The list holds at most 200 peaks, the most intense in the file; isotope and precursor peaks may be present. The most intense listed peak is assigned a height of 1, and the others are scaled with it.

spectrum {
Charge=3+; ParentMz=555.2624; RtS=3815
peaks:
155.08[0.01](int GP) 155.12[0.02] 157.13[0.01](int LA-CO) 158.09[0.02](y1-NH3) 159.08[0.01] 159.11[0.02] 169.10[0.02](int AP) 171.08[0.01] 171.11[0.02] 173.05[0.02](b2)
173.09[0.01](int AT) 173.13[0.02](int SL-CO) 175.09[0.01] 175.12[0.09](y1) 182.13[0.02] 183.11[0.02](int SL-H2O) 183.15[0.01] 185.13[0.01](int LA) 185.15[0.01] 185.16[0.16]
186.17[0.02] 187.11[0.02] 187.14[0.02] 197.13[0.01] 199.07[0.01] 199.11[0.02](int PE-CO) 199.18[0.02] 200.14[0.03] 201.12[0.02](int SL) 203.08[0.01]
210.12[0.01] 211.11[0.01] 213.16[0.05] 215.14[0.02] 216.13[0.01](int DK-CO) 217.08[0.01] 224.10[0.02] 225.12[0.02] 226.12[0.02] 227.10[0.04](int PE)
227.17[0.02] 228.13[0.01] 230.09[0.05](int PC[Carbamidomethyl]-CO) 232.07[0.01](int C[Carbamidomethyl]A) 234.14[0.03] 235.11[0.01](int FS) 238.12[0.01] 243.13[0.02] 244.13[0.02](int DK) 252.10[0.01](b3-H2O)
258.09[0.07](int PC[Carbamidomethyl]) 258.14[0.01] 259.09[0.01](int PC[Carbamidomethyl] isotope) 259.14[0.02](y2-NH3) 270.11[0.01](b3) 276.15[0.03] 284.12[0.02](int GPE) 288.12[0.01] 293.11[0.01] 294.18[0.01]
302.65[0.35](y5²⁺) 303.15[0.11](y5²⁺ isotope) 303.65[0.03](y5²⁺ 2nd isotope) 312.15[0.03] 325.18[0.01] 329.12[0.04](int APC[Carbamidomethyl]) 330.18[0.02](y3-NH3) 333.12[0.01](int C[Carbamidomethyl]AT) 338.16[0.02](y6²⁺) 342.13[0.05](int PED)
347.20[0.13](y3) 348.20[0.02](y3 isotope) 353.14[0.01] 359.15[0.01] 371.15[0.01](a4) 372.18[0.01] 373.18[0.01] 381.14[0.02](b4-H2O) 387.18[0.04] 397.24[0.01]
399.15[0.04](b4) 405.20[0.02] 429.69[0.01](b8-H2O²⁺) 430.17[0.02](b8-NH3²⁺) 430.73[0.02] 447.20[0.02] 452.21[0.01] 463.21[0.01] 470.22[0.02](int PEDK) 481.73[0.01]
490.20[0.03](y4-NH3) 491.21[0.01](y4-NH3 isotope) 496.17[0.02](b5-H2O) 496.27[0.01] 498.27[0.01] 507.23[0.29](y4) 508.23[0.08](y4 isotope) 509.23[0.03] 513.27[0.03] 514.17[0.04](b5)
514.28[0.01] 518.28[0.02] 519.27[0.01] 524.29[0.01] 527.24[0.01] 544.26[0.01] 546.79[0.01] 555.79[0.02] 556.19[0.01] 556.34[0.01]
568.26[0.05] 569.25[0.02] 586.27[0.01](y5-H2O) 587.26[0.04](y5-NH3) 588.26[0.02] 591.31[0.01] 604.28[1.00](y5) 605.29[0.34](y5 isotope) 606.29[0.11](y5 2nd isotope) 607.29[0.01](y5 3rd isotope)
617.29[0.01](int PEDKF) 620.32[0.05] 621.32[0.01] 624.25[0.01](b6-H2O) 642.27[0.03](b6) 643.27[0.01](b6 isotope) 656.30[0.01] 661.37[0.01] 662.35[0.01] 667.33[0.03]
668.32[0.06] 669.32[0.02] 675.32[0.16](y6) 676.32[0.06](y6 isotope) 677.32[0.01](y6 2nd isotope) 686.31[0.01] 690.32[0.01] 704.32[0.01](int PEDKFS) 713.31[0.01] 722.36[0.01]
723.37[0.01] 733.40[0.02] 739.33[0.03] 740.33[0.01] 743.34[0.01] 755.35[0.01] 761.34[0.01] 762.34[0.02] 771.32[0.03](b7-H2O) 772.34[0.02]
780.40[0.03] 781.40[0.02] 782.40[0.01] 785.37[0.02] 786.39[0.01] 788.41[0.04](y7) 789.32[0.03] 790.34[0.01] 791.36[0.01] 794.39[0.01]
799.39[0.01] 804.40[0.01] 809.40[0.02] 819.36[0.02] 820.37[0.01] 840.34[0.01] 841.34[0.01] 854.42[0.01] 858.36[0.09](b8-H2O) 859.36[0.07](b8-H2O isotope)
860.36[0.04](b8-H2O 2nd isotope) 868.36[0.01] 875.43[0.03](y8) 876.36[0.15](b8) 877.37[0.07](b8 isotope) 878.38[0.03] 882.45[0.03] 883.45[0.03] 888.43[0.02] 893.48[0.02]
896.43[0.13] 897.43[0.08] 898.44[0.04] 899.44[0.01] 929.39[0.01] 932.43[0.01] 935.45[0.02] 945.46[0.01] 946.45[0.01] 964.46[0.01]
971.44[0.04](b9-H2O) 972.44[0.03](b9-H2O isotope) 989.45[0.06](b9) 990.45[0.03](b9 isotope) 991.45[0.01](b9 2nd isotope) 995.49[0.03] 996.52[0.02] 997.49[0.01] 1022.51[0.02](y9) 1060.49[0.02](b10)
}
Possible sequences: {"DGPEDKFSLAPC[Carbamidomethyl]ATR": "99%"}
Modifications: carbamidomethylation on C12
Calculated monoisotopic mass: 1662.7672 Da
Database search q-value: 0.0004
Stretches of unproven order: D1-G2, A13-T14

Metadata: Digestion: trypsin. MS/MS acquired on Q Exactive.